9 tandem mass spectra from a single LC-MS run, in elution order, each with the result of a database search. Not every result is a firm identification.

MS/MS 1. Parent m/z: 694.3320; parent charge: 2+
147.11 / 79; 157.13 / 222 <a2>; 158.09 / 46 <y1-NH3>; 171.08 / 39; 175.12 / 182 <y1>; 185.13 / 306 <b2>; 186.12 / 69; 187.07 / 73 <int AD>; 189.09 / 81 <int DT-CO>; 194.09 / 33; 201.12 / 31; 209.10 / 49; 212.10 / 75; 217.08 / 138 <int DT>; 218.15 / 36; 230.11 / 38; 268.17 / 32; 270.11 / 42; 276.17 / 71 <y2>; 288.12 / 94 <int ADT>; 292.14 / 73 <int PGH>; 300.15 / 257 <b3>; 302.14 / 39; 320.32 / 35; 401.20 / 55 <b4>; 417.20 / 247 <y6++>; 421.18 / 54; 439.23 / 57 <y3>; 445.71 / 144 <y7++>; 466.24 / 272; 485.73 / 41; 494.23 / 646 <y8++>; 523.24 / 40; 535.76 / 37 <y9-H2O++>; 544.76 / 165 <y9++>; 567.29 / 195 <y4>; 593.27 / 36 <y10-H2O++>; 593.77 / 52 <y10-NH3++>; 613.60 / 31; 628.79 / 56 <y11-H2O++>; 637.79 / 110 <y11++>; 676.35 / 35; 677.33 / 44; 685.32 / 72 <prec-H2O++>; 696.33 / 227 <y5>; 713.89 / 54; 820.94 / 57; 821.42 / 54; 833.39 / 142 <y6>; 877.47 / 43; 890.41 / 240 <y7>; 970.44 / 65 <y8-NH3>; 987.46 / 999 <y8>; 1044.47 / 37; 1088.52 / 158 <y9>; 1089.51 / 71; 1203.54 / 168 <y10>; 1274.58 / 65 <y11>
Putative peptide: IADTPGHEQYTR (prob. 0.99)
Calculated monoisotopic mass: 1386.6528 Da; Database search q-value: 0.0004; Measured neutral mass: 1386.649 Da

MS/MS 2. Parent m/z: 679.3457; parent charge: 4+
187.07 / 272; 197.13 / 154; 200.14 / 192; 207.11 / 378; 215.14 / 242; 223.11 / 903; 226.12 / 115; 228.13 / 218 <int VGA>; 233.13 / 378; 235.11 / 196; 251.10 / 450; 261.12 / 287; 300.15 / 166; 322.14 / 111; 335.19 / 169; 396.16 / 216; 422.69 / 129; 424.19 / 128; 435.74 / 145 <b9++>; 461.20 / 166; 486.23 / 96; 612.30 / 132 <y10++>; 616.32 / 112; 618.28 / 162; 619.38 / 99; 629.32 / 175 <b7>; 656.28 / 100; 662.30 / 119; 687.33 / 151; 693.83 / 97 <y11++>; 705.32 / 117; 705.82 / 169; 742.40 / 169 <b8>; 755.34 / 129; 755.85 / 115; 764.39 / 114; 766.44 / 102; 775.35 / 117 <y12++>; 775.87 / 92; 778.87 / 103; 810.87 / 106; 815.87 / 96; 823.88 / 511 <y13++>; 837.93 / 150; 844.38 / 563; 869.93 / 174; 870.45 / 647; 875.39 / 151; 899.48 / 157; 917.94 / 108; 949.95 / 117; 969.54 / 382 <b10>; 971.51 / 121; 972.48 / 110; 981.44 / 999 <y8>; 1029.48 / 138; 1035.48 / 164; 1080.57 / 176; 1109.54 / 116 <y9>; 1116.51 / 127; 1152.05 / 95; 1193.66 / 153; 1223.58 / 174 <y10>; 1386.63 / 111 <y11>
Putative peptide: KVGAN[Deamidated]ASLQVVPYYNKPTQEGMYR (prob. 0.80)
Measured neutral mass: 2713.354 Da

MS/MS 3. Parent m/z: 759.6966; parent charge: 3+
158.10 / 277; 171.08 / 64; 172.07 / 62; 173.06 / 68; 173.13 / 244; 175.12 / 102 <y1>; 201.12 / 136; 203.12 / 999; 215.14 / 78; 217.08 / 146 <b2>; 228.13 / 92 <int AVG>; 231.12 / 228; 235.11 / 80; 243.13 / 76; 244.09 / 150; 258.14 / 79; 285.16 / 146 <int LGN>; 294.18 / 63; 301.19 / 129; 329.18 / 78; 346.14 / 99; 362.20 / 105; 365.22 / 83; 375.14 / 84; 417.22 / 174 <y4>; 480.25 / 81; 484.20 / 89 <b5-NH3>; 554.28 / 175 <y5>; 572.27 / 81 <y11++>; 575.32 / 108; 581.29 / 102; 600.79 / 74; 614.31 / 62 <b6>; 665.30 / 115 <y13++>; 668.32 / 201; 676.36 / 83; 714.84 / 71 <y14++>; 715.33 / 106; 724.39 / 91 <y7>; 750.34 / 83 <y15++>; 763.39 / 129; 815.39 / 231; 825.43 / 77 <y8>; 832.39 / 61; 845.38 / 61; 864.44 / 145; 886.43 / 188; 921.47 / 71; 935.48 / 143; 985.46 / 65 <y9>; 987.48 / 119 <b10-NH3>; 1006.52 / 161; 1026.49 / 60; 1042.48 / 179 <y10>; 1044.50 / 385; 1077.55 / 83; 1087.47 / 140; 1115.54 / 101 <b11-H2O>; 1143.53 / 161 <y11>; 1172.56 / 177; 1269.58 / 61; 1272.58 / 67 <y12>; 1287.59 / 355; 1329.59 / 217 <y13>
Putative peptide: TDLGNLYAVGETGC[Carbamidomethyl]TGLHGANR selected as M+1 (prob. 0.99)
Calculated monoisotopic mass: 2275.0651 Da; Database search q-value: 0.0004; Measured neutral mass: 2276.068 Da (M+1 peak)

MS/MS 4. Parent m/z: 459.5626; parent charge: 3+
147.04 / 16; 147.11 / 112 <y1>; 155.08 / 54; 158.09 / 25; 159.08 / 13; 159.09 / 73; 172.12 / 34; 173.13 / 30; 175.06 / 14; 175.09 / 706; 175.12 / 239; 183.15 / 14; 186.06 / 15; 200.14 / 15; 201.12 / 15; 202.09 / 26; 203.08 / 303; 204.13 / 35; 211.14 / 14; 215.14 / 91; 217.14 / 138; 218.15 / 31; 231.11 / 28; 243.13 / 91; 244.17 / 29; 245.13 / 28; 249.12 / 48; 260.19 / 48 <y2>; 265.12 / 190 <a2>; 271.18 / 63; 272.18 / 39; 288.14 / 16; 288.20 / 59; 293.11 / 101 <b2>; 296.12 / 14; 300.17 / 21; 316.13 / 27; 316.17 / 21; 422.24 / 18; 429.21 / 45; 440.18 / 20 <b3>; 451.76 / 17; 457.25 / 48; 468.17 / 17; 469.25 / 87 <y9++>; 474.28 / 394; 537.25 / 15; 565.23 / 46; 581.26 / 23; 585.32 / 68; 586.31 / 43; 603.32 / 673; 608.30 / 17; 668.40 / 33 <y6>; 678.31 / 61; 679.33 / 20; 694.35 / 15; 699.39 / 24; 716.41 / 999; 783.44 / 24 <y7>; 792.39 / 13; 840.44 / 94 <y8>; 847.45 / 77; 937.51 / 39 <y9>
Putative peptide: YEFPGDDT[Dehydrated]PIIK (prob. 0.20); YEFPGDD[Dehydrated]TPIIK (prob. 0.10); YEFPGD[Dehydrated]DTPIIK (prob. 0.10)
These differ only in where the modification sits.
Measured neutral mass: 1375.666 Da

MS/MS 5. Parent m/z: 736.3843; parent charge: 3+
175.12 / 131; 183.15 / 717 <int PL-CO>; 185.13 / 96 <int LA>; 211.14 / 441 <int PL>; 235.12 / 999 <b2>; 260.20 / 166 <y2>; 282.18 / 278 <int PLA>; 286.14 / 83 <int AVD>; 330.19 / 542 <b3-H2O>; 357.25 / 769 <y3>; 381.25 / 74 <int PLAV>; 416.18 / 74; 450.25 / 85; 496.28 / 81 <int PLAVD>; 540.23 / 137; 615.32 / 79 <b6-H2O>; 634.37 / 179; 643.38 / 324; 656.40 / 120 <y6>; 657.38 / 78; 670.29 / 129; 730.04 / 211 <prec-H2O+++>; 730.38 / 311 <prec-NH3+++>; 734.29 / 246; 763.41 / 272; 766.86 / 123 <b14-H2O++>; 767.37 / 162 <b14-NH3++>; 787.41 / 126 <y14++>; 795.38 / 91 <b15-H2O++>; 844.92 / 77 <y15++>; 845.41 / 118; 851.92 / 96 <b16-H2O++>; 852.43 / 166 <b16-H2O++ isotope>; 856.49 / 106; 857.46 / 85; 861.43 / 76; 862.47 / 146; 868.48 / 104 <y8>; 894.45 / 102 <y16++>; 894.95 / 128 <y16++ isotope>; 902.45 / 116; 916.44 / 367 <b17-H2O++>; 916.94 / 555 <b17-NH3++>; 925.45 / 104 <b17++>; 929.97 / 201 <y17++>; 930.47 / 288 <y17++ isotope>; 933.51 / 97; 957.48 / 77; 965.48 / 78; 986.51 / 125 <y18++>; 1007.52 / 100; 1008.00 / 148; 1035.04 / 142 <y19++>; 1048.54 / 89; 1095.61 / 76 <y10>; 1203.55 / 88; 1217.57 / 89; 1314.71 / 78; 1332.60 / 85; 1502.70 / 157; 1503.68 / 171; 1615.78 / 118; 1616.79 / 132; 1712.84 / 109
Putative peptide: HPLAVDMEFAARPDGLEPLK selected as M+1 (prob. 0.99)
Calculated monoisotopic mass: 2205.1252 Da; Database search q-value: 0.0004; Measured neutral mass: 2206.131 Da (M+1 peak)

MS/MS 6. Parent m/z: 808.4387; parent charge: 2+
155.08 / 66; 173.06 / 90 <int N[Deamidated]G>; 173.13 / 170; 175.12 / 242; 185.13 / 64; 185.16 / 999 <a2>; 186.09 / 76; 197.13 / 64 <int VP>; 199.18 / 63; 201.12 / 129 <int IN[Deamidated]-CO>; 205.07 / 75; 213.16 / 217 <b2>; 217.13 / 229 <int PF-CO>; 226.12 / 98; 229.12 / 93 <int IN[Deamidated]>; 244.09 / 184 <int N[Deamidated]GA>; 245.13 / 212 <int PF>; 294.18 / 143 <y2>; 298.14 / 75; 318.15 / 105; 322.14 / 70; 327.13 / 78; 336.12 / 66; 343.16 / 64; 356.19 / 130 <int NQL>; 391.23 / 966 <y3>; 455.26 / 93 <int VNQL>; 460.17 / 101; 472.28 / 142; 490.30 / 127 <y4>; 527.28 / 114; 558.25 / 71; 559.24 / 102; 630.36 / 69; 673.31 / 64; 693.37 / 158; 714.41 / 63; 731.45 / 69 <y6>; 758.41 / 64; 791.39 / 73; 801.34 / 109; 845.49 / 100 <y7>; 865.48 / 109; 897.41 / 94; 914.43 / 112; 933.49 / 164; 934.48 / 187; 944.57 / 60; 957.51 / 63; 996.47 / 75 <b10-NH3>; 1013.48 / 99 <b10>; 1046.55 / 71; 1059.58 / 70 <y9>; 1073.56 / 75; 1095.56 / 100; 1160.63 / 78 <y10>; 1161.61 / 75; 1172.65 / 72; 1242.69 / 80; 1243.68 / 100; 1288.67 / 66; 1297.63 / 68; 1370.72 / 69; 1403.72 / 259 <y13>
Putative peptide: VIN[Deamidated]GATDVNQLVPFK (prob. 0.90)
Calculated monoisotopic mass: 1614.8617 Da; Measured neutral mass: 1614.863 Da

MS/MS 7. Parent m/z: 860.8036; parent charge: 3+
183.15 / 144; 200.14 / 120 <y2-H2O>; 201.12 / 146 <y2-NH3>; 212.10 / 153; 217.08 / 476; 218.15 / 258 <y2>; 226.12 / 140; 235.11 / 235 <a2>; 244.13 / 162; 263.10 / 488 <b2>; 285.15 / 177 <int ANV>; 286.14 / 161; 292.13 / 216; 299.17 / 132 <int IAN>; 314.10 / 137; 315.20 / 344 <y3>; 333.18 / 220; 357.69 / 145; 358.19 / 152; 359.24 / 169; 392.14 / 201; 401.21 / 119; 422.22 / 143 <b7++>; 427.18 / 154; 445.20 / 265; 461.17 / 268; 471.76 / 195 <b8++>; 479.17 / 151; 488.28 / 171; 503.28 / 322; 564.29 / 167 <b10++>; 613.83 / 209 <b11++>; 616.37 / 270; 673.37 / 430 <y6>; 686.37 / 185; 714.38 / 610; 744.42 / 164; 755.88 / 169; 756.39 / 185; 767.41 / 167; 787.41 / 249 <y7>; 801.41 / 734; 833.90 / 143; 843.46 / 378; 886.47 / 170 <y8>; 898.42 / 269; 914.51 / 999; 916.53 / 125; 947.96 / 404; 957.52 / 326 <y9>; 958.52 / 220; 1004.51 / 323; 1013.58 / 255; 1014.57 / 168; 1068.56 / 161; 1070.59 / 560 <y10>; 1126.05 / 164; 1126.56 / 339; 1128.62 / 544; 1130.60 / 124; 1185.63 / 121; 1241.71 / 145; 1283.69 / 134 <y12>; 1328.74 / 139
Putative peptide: DFK[Carbamidomethyl]PIANVANVANVIAVNPNFPAK (prob. 0.65)
Measured neutral mass: 2579.389 Da

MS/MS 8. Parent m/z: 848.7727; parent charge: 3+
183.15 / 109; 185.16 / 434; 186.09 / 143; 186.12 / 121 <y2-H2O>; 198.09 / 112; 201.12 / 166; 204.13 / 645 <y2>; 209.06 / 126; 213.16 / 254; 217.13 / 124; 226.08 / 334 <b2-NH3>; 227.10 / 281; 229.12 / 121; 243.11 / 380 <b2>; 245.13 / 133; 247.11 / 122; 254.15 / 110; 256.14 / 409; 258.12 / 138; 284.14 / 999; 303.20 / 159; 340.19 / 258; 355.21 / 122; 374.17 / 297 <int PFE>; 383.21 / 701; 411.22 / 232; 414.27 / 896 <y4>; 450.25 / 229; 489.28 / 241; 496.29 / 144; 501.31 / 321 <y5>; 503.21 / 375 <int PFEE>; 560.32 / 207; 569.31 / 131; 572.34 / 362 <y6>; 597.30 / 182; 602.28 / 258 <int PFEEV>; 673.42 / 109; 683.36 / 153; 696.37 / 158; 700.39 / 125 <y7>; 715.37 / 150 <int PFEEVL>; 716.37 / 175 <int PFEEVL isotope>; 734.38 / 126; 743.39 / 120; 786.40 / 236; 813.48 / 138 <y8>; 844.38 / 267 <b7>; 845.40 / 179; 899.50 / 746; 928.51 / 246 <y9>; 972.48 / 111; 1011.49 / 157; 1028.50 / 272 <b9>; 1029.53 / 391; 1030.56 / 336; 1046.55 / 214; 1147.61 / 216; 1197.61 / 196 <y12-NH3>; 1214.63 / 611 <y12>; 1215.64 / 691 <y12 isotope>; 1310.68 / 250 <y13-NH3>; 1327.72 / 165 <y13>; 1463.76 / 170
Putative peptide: NQPFEEVLAWLGQTDLQASPLGK selected as M+3 (prob. 0.99)
Calculated monoisotopic mass: 2540.2911 Da; Measured neutral mass: 2543.296 Da (M+3 peak)

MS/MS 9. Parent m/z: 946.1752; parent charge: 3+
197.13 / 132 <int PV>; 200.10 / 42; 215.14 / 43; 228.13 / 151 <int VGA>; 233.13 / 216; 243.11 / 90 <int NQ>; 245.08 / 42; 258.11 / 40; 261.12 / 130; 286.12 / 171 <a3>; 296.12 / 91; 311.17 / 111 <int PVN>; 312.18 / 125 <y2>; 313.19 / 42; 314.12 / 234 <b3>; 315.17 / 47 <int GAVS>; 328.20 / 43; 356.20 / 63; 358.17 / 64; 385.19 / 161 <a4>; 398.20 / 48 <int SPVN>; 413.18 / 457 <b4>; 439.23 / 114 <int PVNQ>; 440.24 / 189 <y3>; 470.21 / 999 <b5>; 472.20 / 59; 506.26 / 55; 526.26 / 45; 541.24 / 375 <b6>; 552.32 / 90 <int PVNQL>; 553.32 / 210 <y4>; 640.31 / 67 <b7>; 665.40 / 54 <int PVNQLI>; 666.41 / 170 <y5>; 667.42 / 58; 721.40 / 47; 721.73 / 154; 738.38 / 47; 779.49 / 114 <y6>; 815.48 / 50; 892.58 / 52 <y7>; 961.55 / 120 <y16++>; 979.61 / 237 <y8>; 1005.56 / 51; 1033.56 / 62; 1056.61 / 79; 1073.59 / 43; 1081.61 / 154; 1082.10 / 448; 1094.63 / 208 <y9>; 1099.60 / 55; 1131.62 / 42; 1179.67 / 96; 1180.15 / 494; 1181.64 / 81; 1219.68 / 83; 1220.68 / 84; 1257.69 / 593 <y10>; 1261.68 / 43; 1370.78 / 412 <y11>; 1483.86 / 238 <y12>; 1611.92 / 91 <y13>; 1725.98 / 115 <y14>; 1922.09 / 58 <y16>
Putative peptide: C[Pyro-carbamidomethyl]GIVGAVSTSPVNQLIYDSLLLLQHR (prob. 0.70)
Measured neutral mass: 2835.504 Da

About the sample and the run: Sample organism: Cupriavidus metallidurans CH34. Cupriavidus metallidurans CH34 and its plasmid-free derivative AE104 were challenged with a toxic metal mix or starved of metals with EDTA and compared with untreated controls. Label-free bottom-up proteomics measured the proteome changes after 3 hours (1.5 cell duplications), in soluble and membrane fractions. Sample conditions: medium: Tris-buffered mineral salt medium with sodium gluconate. The peptides come from proteins digested with trypsin. The peptide ions were fragmented by HCD; the mass spectrometer was Orbitrap Exploris 480.